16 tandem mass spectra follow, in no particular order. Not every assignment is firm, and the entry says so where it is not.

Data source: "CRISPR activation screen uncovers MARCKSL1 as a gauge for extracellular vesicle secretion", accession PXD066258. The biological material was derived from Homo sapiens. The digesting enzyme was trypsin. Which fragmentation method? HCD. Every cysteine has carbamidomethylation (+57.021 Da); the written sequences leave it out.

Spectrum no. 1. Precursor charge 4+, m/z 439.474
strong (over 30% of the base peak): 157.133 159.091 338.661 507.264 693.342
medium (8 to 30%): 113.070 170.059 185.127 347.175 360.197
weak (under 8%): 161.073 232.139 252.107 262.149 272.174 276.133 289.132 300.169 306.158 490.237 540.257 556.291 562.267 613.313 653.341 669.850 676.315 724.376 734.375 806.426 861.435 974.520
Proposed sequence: VGMEINHLHALFMSR
Estimated probability: 0.90
Molecular formula: C77H123N23O20S2 | Intensity explained: 7% | Cleavages seen: 10 of 14 | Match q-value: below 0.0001 | Order not shown by the fragments: V1-M3, F12-M13, S14-R15
Peak labels:
m/z 861.435: y7
m/z 540.257: y4
m/z 724.376: y6
m/z 734.375: y12++
m/z 974.520: y8
m/z 613.313: y10++
m/z 653.341: y5
m/z 556.291: y9++
m/z 669.850: y11++
m/z 262.149: y2

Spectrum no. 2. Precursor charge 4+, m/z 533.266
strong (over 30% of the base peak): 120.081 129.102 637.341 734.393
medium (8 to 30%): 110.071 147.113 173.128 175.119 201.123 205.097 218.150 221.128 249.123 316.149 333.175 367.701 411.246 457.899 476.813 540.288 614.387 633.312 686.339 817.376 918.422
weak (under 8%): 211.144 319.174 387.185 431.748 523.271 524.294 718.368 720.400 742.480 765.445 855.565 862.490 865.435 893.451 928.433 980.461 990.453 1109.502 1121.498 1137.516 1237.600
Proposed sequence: KFGFVDAQKEDMPPEHVR
Estimated probability: 0.99
Molecular formula: C95H144N26O28S | Intensity explained: 46% | Cleavages seen: 9 of 17 | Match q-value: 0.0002 | Order not shown by the fragments: K1-Q8, H16-V17
Peak labels:
m/z 120.081: imm. F
m/z 637.341: y5
m/z 734.393: y6
m/z 367.701: y6++
m/z 110.071: imm. H
m/z 175.119: y1
m/z 633.312: b11++
m/z 411.246: y3
m/z 205.097: int. FG
m/z 540.288: y4
m/z 865.435: y7
m/z 1109.502: y9
m/z 319.174: y5++
m/z 893.451: b8
m/z 980.461: y8
m/z 1237.600: y10

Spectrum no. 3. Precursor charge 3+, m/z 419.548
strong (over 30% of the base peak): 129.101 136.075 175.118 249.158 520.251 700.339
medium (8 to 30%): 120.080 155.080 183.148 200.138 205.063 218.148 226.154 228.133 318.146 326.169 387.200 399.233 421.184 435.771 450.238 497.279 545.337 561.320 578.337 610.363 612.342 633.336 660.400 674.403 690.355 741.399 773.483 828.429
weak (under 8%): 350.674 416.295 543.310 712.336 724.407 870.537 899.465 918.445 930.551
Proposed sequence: QASAASYFQKR
Estimated probability: 0.99
Molecular formula: C55H85N17O17 | Intensity explained: 27% | Cleavages seen: 5 of 10 | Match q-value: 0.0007 | Order not shown by the fragments: Q1-A4, F8-K10
Peak labels:
m/z 136.075: imm. Y
m/z 175.118: y1
m/z 120.080: imm. F
m/z 578.337: y4
m/z 741.399: y5
m/z 828.429: y6
m/z 450.238: y7++
m/z 899.465: y7

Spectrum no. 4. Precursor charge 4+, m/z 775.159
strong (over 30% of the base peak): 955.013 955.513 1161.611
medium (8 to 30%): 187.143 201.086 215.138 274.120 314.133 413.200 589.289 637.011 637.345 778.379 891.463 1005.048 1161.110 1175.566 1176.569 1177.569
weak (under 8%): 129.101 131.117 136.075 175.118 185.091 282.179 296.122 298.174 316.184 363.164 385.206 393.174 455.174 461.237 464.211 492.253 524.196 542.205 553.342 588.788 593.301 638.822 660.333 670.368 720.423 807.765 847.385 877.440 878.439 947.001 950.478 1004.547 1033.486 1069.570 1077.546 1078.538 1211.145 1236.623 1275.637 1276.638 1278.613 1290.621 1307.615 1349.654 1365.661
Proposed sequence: TITYQAVPSEVPNEEPKVATAYRPPALR
Estimated probability: 0.90
Molecular formula: C139H221N37O43 | Intensity explained: 58% | Cleavages seen: 8 of 27 | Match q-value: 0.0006 | Order not shown by the fragments: T1-I2, Y4-V7, P8-E10, P12-E15, P16-R23, P24-L27
Peak labels:
m/z 955.513: y17++ 13C
m/z 955.013: y17++
m/z 314.133: int. PSE
m/z 637.345: y17+++ 13C
m/z 187.143: a2
m/z 215.138: b2
m/z 413.200: int. VPSE
m/z 1161.110: y21++
m/z 637.011: y17+++
m/z 589.289: b5-H2O
m/z 1005.048: y18++ 13C
m/z 720.423: y13++
m/z 296.122: int. PSE-H2O
m/z 175.118: y1
m/z 282.179: int. PAL
m/z 298.174: b3-H2O
m/z 316.184: b3
m/z 464.211: int. TYQA
m/z 393.174: int. TYQ
m/z 136.075: imm. Y
m/z 363.164: int. YQA
m/z 1004.547: y18++
m/z 660.333: b6-H2O
m/z 492.253: int. TAYR
m/z 553.342: y5
m/z 461.237: b4-H2O

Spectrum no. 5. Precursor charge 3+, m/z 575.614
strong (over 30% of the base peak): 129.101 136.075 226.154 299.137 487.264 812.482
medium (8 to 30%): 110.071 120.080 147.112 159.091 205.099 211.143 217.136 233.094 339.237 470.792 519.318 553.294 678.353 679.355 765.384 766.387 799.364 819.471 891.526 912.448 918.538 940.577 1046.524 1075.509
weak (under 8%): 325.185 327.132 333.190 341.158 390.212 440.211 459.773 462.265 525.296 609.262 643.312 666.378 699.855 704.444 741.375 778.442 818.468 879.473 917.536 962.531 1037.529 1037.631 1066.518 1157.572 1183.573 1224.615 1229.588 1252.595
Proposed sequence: YYIADRLNNDPGWK
Estimated probability: 0.90
Molecular formula: C79H113N21O23 | Intensity explained: 37% | Cleavages seen: 6 of 13 | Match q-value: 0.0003 | Order not shown by the fragments: A4-D10
Peak labels:
m/z 136.075: imm. Y
m/z 129.101: y1-H2O
m/z 487.264: y4
m/z 299.137: a2
m/z 147.112: y1
m/z 159.091: imm. W
m/z 327.132: b2
m/z 699.855: y12++
m/z 440.211: b3
m/z 333.190: y2
m/z 341.158: int. PGW
m/z 390.212: y3
m/z 643.312: y11++

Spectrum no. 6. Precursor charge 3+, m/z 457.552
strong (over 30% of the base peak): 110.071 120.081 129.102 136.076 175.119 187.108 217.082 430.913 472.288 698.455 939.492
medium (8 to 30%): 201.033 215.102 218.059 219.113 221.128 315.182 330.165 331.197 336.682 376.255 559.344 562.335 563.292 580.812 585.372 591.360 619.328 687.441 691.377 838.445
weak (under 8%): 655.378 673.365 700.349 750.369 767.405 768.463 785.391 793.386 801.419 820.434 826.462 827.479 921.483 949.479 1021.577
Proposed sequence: GCDVTFEWKTK
Estimated probability: 0.99
Molecular formula: C61H91N15O19S | Intensity explained: 29% | Cleavages seen: 6 of 10 | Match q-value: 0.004 | Order not shown by the fragments: G1-C2, D3-V4, K9-K11
Peak labels:
m/z 120.081: imm. F
m/z 129.102: y1-H2O
m/z 939.492: y7
m/z 691.377: y5
m/z 562.335: y4
m/z 838.445: y6
m/z 218.059: b2
m/z 376.255: y3
m/z 673.365: y5-H2O
m/z 921.483: y7-H2O
m/z 820.434: y6-H2O

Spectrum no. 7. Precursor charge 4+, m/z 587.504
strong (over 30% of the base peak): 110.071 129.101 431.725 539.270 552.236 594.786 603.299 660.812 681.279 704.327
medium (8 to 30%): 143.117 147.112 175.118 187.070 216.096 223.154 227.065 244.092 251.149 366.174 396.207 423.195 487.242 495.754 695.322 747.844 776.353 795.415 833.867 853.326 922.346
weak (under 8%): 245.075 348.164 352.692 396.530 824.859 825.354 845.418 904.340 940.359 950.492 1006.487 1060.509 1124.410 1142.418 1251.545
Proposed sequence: HLDGEEDGSSDQSQASGTTGGRR
Estimated probability: 0.99
Molecular formula: C89H143N33O42 | Intensity explained: 83% | Cleavages seen: 16 of 22 | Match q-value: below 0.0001 | Order not shown by the fragments: H1-L2, G17-R22
Peak labels:
m/z 539.270: y11++
m/z 110.071: imm. H
m/z 704.327: y14++
m/z 603.299: y12++
m/z 660.812: y13++
m/z 552.236: b5
m/z 594.786: y12-NH3++
m/z 681.279: b6
m/z 431.725: y9++
m/z 175.118: y1
m/z 776.353: y16++
m/z 251.149: b2
m/z 747.844: y15++
m/z 495.754: y10++
m/z 833.867: y17++
m/z 853.326: b8
m/z 223.154: a2
m/z 396.207: y8++
m/z 695.322: y14-H2O++
m/z 423.195: b4
m/z 187.070: int. GE
m/z 487.242: y10-NH3++
m/z 922.346: b9-H2O
m/z 244.092: int. DQ
m/z 216.096: int. QS
m/z 227.065: int. ED-H2O
m/z 366.174: b3
m/z 845.418: y9-NH3
m/z 825.354: y17-NH3++
m/z 245.075: int. ED
m/z 348.164: b3-H2O
m/z 824.859: y17-H2O++
m/z 940.359: b9
m/z 352.692: y7++
m/z 1124.410: b11-H2O
m/z 1060.509: y11-NH3
m/z 1142.418: b11

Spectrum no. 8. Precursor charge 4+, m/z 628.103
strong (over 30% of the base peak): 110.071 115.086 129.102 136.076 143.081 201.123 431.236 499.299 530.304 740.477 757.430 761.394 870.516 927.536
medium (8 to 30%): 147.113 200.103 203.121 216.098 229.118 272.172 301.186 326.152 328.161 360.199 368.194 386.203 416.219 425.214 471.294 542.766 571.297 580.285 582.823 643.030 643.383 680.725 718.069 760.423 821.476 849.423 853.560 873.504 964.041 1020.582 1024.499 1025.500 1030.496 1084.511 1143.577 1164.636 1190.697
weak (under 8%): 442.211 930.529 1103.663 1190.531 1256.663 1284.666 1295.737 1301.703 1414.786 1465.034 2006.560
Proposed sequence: AAAQQLGEVVKLHPHELNNLLSK
Estimated probability: 0.90
Molecular formula: C111H185N33O33 | Intensity explained: 32% | Cleavages seen: 9 of 22 | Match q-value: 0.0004 | Order not shown by the fragments: A3-Q5, G7-V9, V10-K11, P14-H15, E16-S22
Peak labels:
m/z 129.102: y1-H2O
m/z 115.086: a2
m/z 143.081: b2
m/z 110.071: imm. H
m/z 964.041: y17++
m/z 147.113: y1
m/z 582.823: y10++
m/z 1164.636: y10
m/z 328.161: int. AQQ
m/z 1020.582: y18++
m/z 821.476: y14++
m/z 643.030: y17+++
m/z 1190.697: b12-H2O
m/z 680.725: y18+++
m/z 930.529: y8
m/z 1301.703: y11
m/z 1414.786: y12
m/z 1284.666: y11-NH3

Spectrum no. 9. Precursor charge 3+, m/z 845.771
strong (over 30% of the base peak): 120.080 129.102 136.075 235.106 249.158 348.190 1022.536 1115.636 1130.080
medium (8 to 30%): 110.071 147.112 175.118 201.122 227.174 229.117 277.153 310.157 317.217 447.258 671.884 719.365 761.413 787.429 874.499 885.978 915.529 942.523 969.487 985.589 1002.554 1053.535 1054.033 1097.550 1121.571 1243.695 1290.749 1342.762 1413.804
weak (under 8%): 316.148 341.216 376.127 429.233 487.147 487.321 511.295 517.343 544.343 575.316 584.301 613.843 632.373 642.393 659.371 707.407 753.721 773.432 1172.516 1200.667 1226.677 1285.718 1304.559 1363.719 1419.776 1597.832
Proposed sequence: YISQCIDEIKQELKQDNIAVK
Estimated probability: 0.99
Molecular formula: C110H183N29O37S | Intensity explained: 49% | Cleavages seen: 12 of 20 | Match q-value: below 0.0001 | Order not shown by the fragments: Y1-I2, S3-Q4, D7-I9, Q11-L13, N17-I18, A19-V20
Peak labels:
m/z 136.075: imm. Y
m/z 249.158: a2
m/z 129.102: y1-H2O
m/z 1130.080: y19++
m/z 1022.536: y17++
m/z 147.112: y1
m/z 277.153: b2
m/z 885.978: y15++
m/z 942.523: y16++
m/z 1121.571: y19-NH3++
m/z 317.217: y3
m/z 787.429: y7
m/z 1413.804: y12
m/z 915.529: y8
m/z 376.127: int. SQC
m/z 753.721: y19+++
m/z 544.343: y5
m/z 707.407: y12++
m/z 1285.718: y11
m/z 659.371: y6

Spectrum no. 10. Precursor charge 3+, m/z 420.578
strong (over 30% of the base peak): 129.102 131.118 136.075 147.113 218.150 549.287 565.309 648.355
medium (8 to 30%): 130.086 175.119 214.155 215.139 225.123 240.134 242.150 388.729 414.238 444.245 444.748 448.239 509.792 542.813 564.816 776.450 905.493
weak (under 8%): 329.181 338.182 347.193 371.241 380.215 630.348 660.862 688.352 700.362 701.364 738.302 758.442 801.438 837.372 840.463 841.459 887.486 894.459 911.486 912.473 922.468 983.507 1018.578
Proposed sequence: LQLEKVTTEAK
Estimated probability: 0.99
Molecular formula: C55H98N14O19 | Intensity explained: 73% | Cleavages seen: 9 of 10 | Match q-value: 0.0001 | Order not shown by the fragments: L1-Q2
Peak labels:
m/z 129.102: y1-H2O
m/z 565.309: y10-NH3++
m/z 549.287: y5
m/z 218.150: y2
m/z 147.113: y1
m/z 648.355: y6
m/z 242.150: b2
m/z 776.450: y7
m/z 130.086: y1-NH3
m/z 509.792: y9++
m/z 564.816: y10-H2O++
m/z 225.123: b2-NH3
m/z 905.493: y8
m/z 388.729: y7++
m/z 448.239: y4
m/z 214.155: a2
m/z 444.748: y8-H2O++ 13C
m/z 444.245: y8-H2O++
m/z 329.181: y3-H2O
m/z 347.193: y3
m/z 380.215: y7-NH3++
m/z 630.348: y6-H2O
m/z 887.486: y8-H2O
m/z 758.442: y7-H2O
m/z 1018.578: y9

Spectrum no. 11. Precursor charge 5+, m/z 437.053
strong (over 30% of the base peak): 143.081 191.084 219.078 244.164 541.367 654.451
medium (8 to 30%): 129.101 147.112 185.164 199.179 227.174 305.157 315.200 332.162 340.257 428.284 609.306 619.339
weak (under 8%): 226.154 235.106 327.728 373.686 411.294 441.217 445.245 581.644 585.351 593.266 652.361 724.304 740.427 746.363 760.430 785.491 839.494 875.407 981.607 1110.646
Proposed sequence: LIVLDRLIELKEHPAHER
Estimated probability: 0.90
Molecular formula: C98H165N29O27 | Intensity explained: 16% | Cleavages seen: 7 of 17 | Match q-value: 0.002 | Order not shown by the fragments: D5-K11, P14-A15, H16-R18
Peak labels:
m/z 619.339: y15+++
m/z 199.179: a2
m/z 609.306: y5
m/z 227.174: b2
m/z 305.157: y5++
m/z 581.644: y14+++
m/z 652.361: y16+++
m/z 441.217: y3
m/z 373.686: y6++
m/z 746.363: y6
m/z 875.407: y7

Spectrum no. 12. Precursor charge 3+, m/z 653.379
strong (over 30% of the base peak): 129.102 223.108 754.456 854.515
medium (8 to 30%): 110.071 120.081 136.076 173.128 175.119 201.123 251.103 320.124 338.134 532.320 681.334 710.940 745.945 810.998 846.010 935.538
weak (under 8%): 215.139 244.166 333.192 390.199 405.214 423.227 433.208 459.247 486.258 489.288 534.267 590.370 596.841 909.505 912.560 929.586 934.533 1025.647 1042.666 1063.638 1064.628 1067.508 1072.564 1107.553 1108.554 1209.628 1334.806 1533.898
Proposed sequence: SYSISIGAHLLTLLSARR
Estimated probability: 0.99
Molecular formula: C87H148N26O25 | Intensity explained: 75% | Cleavages seen: 9 of 17 | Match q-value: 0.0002 | Order not shown by the fragments: S1-Y2, I6-A8, L11-L14, S15-R17
Peak labels:
m/z 754.456: y14++
m/z 223.108: a2
m/z 854.515: y16++
m/z 251.103: b2
m/z 710.940: y13++
m/z 136.076: imm. Y
m/z 175.119: y1
m/z 810.998: y15++
m/z 320.124: b3-H2O
m/z 173.128: int. SI-CO
m/z 338.134: b3
m/z 110.071: imm. H
m/z 201.123: int. SI
m/z 745.945: y14-NH3++
m/z 590.370: y10++
m/z 215.139: int. LT
m/z 433.208: b4-H2O
m/z 929.586: y8
m/z 912.560: y8-NH3
m/z 1025.647: y9-NH3
m/z 1042.666: y9
m/z 489.288: y4

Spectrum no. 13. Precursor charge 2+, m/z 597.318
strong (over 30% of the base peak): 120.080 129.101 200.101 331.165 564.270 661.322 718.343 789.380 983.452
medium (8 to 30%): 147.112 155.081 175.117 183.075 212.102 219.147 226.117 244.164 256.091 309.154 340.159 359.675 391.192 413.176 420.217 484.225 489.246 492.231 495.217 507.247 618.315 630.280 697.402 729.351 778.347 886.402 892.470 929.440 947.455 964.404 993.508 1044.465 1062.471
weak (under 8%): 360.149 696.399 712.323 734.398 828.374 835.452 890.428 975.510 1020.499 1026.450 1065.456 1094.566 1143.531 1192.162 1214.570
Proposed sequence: VTTGTSNTTAIK
Estimated probability: 0.90
Molecular formula: C49H88N14O20 | Intensity explained: 20% | Cleavages seen: 7 of 11 | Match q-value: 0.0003 | Order not shown by the fragments: S6-N7, T8-I11
Peak labels:
m/z 661.322: b7
m/z 129.101: y1-H2O
m/z 147.112: y1
m/z 993.508: y10
m/z 892.470: y9
m/z 734.398: y7
m/z 975.510: y10-H2O
m/z 835.452: y8
m/z 1094.566: y11

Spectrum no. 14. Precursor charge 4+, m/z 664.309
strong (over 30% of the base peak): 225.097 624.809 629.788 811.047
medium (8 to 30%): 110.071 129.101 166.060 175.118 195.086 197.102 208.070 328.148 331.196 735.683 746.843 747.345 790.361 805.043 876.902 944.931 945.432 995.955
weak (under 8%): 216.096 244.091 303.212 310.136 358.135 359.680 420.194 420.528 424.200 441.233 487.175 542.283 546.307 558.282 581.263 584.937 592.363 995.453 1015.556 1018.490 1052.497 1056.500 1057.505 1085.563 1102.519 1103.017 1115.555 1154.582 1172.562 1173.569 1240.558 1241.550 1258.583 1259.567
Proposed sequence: SHPETLTHTASPHPGGAEEGDRSGAR
Estimated probability: 0.90
Molecular formula: C108H168N38O41 | Intensity explained: 52% | Cleavages seen: 12 of 25 | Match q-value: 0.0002 | Order not shown by the fragments: S1-H2, P3-E4, T5-L6, H8-A10, P12-H13, G15-E18, G20-D21, R22-A25
Peak labels:
m/z 225.097: b2
m/z 629.788: y13++
m/z 110.071: imm. H
m/z 197.102: a2
m/z 945.432: y19++ 13C
m/z 175.118: y1
m/z 747.345: y15++ 13C
m/z 995.955: y20++ 13C
m/z 746.843: y15++
m/z 790.361: y16++
m/z 944.931: y19++
m/z 328.148: int. PET
m/z 216.096: int. SGA
m/z 995.453: y20++
m/z 359.680: y7++
m/z 424.200: y8++
m/z 1103.017: y22++ 13C
m/z 546.307: y5
m/z 310.136: int. PET-H2O
m/z 581.263: y12++
m/z 420.528: y13+++ 13C
m/z 1241.550: y13-NH3
m/z 1102.519: y22++
m/z 441.233: int. PETL
m/z 420.194: y13+++
m/z 1057.505: b10-H2O
m/z 1240.558: b25++

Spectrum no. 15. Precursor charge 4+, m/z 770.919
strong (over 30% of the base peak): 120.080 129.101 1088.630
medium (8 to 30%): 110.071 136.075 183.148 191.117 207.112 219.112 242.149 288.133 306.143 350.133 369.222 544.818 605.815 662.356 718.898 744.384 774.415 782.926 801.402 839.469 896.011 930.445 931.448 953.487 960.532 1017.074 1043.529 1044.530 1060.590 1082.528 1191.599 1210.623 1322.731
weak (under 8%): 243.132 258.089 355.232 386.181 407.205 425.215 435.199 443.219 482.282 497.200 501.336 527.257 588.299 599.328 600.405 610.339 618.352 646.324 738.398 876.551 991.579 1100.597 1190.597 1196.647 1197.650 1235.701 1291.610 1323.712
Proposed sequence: KYRGSEIEDLVLLDEESRPVNLPPALK
Estimated probability: 0.60
Lower-ranked matches: something unlisted 0.40
Peak labels:
m/z 129.101: y1-H2O
m/z 839.469: y15++
m/z 782.926: y14++
m/z 896.011: y16++
m/z 774.415: y14-NH3++
m/z 136.075: imm. Y
m/z 1191.599: b10

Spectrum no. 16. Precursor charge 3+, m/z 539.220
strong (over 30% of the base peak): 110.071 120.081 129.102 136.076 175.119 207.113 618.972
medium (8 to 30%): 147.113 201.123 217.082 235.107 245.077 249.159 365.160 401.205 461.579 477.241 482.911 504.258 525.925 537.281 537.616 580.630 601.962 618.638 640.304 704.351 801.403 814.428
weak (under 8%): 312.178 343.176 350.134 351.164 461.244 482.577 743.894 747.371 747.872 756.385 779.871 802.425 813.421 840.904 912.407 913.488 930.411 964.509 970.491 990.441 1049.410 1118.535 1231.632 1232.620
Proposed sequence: no reliable match